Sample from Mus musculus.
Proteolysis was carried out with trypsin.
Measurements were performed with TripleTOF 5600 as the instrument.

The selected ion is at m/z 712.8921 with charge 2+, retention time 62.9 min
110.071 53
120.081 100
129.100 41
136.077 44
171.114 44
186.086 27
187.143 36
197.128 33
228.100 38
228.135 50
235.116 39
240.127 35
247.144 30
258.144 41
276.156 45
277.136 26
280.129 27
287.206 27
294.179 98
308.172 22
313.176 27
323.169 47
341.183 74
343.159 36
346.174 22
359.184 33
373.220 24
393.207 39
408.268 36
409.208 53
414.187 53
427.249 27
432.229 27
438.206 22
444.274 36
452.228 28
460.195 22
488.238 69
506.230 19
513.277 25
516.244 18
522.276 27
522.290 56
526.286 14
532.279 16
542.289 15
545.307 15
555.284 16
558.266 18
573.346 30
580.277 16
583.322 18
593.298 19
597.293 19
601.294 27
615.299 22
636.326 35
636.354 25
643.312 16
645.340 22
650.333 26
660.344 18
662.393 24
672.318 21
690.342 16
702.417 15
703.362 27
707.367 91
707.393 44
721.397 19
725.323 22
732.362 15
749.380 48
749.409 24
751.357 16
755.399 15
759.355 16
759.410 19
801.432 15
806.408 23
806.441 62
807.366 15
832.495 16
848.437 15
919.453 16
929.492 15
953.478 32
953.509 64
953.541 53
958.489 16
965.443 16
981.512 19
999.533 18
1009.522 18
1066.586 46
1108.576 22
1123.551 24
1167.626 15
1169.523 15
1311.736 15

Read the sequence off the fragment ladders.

The precursor at m/z 712.8921, charge 2+, has a neutral mass of 1423.770 Da.

For the y series, read from the C-terminus and start from water plus a proton (19.018):
y2 294.179: +275.161 = possibly F + K
y3 409.208: +115.029 = D
y4 522.290: +113.082 = L/I
y5 636.326: +114.036 = N
y6 707.367: +71.041 = A
y7 806.441: +99.074 = V
y8 953.509: +147.068 = F
y9 1066.586: +113.077 = L/I
y10 1167.626: +101.040 = T
Difference between MH+ and the last y ion: 257.15 = possibly E + K, or R + T

b ladder from the N-terminus, baseline proton = 1.007:
b2 171.114: +170.107 = possibly A + V, or G + L/I
b3 258.144: +87.030 = S

Result: [170.107]STLFVANLD[275.161], incomplete where a mass is shown. Each L may be isoleucine.

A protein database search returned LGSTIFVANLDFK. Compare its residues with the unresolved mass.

170.107 = LG (calculated 170.106)
275.161 = FK (calculated 275.163)
The peptide's calculated mass is 1423.771 Da.

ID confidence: 0.99
Peaks accounted for: 120.08 (immonium F); 171.11 (b2); 258.14 (b3); 294.18 (y2); 341.18 (b4-H2O); 343.16 (internal NLD); 409.21 (y3); 522.29 (y4); 636.33 (y5); 690.34 (y6-NH3); 707.37 (y6); 806.44 (y7); 953.51 (y8); 999.53 (b10-NH3); 1066.59 (y9); 1167.63 (y10)